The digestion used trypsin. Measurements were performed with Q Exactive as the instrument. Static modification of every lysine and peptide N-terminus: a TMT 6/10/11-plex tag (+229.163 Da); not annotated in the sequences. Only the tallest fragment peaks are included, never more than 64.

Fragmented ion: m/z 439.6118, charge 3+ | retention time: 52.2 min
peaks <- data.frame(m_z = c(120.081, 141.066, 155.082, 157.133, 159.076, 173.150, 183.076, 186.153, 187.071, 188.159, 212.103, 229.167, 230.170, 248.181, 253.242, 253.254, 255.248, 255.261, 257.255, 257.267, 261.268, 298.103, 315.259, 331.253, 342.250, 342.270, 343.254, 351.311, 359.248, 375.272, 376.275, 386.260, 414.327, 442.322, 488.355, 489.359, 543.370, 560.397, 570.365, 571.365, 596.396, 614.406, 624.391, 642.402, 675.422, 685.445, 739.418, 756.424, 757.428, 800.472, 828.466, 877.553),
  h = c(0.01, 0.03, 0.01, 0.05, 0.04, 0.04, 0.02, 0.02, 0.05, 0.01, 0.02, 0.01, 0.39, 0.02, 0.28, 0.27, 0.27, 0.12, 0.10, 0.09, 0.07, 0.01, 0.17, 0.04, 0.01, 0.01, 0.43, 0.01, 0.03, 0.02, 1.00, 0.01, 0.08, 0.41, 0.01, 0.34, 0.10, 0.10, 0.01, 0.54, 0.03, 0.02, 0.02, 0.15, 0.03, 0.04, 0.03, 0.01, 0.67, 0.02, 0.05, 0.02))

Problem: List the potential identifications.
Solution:
1. LVEADALK (0.99)

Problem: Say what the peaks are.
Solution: y1 = 376.28, y2 = 489.36, y3 = 560.40, y4 = 675.42, b1 = 343.25, b2 = 442.32, b3 = 571.37, b4 = 642.40, b5 = 757.43, b6 = 828.47, y1-17 = 359.25, b4-18 = 624.39, b5-18 = 739.42, a1 = 315.26, a2 = 414.33, a3 = 543.37, a4 = 614.41, a6 = 800.47, internal AD-28 = 159.08, internal AD = 187.07, cleaved tag = 230.17

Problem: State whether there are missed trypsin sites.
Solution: It has none.